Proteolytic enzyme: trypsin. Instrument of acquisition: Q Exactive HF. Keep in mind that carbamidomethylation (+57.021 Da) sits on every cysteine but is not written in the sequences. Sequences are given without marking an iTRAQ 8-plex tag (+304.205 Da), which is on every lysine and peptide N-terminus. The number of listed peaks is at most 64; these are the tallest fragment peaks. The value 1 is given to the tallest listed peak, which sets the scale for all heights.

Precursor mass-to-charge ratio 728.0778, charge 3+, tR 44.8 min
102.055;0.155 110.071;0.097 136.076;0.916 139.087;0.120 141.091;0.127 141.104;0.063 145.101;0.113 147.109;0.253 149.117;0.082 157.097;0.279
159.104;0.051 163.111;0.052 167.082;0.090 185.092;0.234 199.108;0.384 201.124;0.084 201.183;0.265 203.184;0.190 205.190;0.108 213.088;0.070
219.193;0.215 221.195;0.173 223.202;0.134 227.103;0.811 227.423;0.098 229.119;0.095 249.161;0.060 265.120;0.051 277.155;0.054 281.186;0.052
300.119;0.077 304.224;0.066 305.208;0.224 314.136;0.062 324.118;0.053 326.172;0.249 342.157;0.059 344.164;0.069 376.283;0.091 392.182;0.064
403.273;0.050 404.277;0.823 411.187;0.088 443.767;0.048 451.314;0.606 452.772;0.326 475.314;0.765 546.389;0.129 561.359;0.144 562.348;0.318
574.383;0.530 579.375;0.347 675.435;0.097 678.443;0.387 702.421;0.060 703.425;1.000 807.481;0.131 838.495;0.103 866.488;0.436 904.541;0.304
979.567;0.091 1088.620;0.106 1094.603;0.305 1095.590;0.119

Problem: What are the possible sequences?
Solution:
1. VAVEYLDPSPEVQK, probability 0.99

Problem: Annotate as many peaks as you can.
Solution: E immonium at 102.055 | Y immonium at 136.076 | internal PS-28 at 157.097 | internal PS-18 at 167.082 | internal PS at 185.092 | internal PE-28 at 199.108 | internal VE-28 at 201.124 | internal DP at 213.088 | internal PE at 227.103 | internal VE at 229.119 | internal YL-28 at 249.161 | internal YL at 277.155 | internal DPS at 300.119 | internal SPE at 314.136 | internal LDP at 326.172 | a1 at 376.283 | internal VEY at 392.182 | b1 at 404.277 | internal PSPE at 411.187 | y5-18^2 at 443.767 | y1 at 451.314 | y5^2 at 452.772 | b2 at 475.314 | a3 at 546.389 | y2-18 at 561.359 | y2-17 at 562.348 | b3 at 574.383 | y2 at 579.375 | a4 at 675.435 | y3 at 678.443 | b4 at 703.425 | y4 at 807.481 | a5 at 838.495 | b5 at 866.488 | y5 at 904.541 | b6 at 979.567 | y7 at 1088.620 | b7 at 1094.603

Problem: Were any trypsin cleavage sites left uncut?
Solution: No, none.

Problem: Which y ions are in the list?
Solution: y1, y2, y3, y4, y5 and y7.

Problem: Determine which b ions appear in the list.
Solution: b1, b2, b3, b4, b5, b6 and b7.

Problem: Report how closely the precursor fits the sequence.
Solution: Theoretical m/z = 728.0787, thus error = -1.2 ppm.